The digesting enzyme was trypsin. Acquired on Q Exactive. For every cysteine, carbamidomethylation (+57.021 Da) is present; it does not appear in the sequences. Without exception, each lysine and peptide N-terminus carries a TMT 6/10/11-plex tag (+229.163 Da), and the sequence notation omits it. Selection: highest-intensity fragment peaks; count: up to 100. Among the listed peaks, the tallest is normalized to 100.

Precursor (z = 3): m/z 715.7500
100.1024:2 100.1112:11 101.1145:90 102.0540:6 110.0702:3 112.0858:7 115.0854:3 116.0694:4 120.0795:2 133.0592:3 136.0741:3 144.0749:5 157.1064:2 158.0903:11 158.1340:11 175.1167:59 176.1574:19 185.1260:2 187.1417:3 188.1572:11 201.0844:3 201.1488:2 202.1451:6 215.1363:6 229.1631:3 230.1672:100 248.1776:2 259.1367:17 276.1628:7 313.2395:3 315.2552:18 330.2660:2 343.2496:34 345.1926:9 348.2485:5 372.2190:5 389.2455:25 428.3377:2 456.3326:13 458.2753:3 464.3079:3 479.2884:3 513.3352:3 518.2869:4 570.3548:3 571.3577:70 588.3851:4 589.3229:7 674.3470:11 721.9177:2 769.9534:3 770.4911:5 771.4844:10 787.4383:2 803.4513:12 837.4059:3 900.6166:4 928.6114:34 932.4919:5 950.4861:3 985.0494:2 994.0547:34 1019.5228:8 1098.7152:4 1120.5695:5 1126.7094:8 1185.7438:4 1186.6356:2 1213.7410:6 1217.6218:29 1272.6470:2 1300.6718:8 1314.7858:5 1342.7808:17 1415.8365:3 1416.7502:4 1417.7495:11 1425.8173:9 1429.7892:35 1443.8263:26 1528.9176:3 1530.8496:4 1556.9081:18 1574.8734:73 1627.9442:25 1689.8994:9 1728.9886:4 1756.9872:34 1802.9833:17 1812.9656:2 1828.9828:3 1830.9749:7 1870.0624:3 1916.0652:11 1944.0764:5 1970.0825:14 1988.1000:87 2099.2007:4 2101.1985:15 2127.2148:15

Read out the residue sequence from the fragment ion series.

The neutral mass is 2144.228 Da for the 3+ precursor at m/z 715.7500.

y ladder as read from the C-terminus, with water plus a proton (19.018) as the base:
y1 175.1167: +156.0989 = R
y2 276.1628: +101.0461 = T
y3 389.2455: +113.0827 = L/I
y4 518.2869: +129.0414 = E
y5 589.3229: +71.0360 = A
y7 803.4513: +214.1284 = a gap consistent with L/I + T
y8 932.4919: +129.0406 = E
y9 1019.5228: +87.0309 = S
y10 1120.5695: +101.0467 = T
y11 1217.6218: +97.0523 = P
y12 1574.8734: +357.2516 = K(+229.16)
y13 1689.8994: +115.0260 = D
y14 1802.9833: +113.0839 = L/I
Gap between the last y ion and the whole peptide (MH+): 342.25 = L/I with the terminal +229.16

b series | from N-terminus | start H+ (1.007):
b1 343.2496: +342.2423 = L/I with the terminal +229.16
b2 456.3326: +113.0830 = L/I
b3 571.3577: +115.0251 = D
b4 928.6114: +357.2537 = K(+229.16)
b6 1126.7094: +198.0980 = a gap consistent with P + T
b7 1213.7410: +87.0316 = S
b8 1342.7808: +129.0398 = E
b9 1443.8263: +101.0455 = T
b10 1556.9081: +113.0818 = L/I
b11 1627.9442: +71.0361 = A
b12 1756.9872: +129.0430 = E
b13 1870.0624: +113.0752 = L/I
From the end of the b ladder to the whole peptide (MH+, less water): 257.16 = a gap consistent with R + T

LLDKPTSETLAEITR is the matched peptide, and its calculated mass is 2144.246 Da. The ladders do not distinguish L from I.

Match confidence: near certain, 99%
Fragment matches:
230.1672 tag ion
1574.8734 y12
571.3577 b3
175.1167 y1
343.2496 b1
928.6114 b4
1756.9872 b12
1217.6218 y11
1443.8263 b9
1627.9442 b11
389.2455 y3
1556.9081 b10
315.2552 a1
1342.7808 b8
1802.9833 y14
259.1367 y2-NH3
456.3326 b2
803.4513 y7
158.0903 y1-NH3
1425.8173 b9-H2O
1689.8994 y13
1126.7094 b6
1019.5228 y9
276.1628 y2
589.3229 y5
112.0858 immonium R-NH3
102.0540 immonium E
215.1363 int TL
1213.7410 b7
1314.7858 a8
1120.5695 y10
372.2190 y3-NH3
932.4919 y8
900.6166 a4
1185.7438 a7
1098.7152 a6
518.2869 y4
1728.9886 a12
769.9534 b10-H2O++
187.1417 int TL-CO
1415.8365 a9
1870.0624 b13
1528.9176 a10
201.0844 int AE
513.3352 b5++
428.3377 a2
185.1260 int LA
157.1064 y1-H2O